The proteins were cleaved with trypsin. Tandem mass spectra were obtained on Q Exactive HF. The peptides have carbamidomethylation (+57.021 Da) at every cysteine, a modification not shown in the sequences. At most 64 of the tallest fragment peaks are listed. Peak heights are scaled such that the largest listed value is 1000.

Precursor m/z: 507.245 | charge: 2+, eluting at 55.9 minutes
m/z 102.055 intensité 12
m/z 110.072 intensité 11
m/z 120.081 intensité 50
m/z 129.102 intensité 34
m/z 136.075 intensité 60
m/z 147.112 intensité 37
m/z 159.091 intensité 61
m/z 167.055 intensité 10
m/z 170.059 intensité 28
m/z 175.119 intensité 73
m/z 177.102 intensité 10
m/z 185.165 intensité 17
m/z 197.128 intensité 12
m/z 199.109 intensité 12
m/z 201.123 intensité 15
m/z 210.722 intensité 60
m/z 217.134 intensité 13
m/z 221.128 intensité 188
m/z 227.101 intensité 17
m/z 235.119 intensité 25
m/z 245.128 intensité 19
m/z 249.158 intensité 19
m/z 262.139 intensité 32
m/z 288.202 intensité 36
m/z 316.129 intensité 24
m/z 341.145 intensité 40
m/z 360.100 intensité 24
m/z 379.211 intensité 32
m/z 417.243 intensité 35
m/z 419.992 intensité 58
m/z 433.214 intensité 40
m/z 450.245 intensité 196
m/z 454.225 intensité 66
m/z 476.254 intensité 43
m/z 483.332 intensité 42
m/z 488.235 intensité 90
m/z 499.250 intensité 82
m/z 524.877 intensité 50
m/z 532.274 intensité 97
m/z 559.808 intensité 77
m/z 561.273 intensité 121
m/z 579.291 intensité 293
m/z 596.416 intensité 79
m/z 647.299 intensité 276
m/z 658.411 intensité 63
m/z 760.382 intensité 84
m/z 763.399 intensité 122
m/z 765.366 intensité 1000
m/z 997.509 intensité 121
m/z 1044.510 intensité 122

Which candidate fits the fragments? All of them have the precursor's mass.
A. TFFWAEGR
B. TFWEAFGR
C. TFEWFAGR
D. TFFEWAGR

B, TFWEAFGR. The counts of b and y ions that match are 2 for A, 5 for B, 3 for C and 3 for D.

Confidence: near certain, 99%
Annotated peaks: 102.055 [imm E] | 120.081 [imm F] | 159.091 [imm W] | 175.119 [y1+] | 221.128 [a2+] | 316.129 [internal-WE] | 379.211 [y3+] | 433.214 [y4-NH3+] | 450.245 [y4+] | 561.273 [y5-H2O+] | 579.291 [y5+] | 765.366 [y6+]